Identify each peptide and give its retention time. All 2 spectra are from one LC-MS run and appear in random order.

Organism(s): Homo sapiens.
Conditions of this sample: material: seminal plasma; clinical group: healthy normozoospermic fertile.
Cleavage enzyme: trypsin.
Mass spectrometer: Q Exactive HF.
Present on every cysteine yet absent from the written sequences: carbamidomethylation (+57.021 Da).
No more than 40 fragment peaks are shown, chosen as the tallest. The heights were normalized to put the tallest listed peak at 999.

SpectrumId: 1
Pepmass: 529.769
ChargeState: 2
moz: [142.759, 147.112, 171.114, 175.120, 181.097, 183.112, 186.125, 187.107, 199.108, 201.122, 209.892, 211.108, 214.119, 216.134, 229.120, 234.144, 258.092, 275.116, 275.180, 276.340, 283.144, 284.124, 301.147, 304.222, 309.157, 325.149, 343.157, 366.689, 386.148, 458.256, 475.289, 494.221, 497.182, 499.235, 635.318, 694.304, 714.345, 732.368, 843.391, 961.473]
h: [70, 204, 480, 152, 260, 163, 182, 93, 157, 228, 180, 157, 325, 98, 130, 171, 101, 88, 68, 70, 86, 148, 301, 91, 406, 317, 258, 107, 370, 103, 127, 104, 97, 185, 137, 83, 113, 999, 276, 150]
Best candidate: PTQPCQLSK [99%]
What each peak is:
ion	m/z
y1	147.112
a2	171.114
b2-H2O	181.097
internal LS-H2O	183.112
b2	199.108
internal LS	201.122
y2-H2O	216.134
y2	234.144
internal PC	258.092
b3-H2O	309.157
y6++	366.689
internal QPC	386.148
y4-NH3	458.256
y4	475.289
internal PCQL	499.235
y5	635.318
b6-H2O	694.304
y6	732.368
y7-NH3	843.391
y8	961.473
Elution time: 21.7 minutes

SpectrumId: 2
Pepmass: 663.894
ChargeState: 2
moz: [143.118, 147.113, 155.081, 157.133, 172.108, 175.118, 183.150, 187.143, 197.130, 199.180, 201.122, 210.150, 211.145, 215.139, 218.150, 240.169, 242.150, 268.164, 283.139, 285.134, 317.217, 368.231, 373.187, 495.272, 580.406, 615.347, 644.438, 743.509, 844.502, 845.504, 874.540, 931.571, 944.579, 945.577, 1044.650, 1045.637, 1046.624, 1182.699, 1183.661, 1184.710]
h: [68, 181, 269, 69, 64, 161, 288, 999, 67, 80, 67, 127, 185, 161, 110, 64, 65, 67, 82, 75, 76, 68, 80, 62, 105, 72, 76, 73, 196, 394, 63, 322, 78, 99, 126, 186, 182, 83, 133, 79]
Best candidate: GAGPIGMVTLLVAK [99%]
What each peak is:
ion	m/z
y1	147.113
y2-NH3	201.122
y2	218.150
internal GPI	268.164
b4	283.139
y3	317.217
y6	644.438
y7	743.509
y8	874.540
y9	931.571
y10	1044.650
Elution time: 67.6 minutes